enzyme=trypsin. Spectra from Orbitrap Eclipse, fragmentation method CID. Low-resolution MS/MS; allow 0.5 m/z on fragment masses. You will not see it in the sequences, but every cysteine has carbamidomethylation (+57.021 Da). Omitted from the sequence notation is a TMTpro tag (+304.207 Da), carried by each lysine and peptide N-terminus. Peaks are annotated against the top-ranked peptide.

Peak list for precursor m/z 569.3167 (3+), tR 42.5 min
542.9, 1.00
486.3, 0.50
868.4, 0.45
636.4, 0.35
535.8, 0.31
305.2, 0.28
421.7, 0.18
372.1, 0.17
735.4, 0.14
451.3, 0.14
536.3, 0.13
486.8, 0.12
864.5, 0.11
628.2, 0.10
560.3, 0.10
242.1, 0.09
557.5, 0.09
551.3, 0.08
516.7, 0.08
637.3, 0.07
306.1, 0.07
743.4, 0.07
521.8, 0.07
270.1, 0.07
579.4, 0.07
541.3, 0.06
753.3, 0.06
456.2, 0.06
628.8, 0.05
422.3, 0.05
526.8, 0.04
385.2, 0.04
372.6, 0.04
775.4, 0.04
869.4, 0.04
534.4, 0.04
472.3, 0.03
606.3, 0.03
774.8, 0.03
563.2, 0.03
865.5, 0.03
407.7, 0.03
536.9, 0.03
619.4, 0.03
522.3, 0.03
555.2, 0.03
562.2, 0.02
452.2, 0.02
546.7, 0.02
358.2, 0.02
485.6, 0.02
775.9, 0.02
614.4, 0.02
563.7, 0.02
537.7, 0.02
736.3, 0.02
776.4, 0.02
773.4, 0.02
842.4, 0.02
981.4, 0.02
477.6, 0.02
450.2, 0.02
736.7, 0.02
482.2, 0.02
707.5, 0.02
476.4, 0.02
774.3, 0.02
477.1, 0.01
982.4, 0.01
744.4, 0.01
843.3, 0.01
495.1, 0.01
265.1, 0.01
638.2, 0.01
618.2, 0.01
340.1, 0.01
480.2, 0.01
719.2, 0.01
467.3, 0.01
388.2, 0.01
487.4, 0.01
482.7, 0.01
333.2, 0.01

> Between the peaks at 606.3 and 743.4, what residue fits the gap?
Between the peaks lies a gap of 137.1, matching histidine (H), for which the residue mass is 137.1.

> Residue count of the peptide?
The peptide is 10 residues long.

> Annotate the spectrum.
y1+ +K = 451.3, y2+ +Q = 579.4, y3+ +G = 636.4, y4+ +V = 735.4, y5+ +E = 864.5, y7++ +HV = 551.3, b3+ +EGD = 606.3, b4+ +H = 743.4, b4++ = 372.1, b5++ +V = 421.7, b6++ +E = 486.3, b7++ +V = 535.8, y1+ iso1 = 452.2, y3+ iso1 = 637.3, y4+ iso1 = 736.3, b4+ iso1 = 744.4, y5+ iso1 = 865.5

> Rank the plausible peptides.
* EGDHVEVGQK [firm, 99%]

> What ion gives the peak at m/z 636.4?
That peak, m/z 636.4, is y3+: the last 3 residues (GQK), charge 1+.

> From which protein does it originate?
DNA-directed RNA polymerase subunit beta' (rpoC, A0ABY3WDV2), residues 1089 to 1098.

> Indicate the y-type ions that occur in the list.
y1, y2, y3, y4, y5 and y7.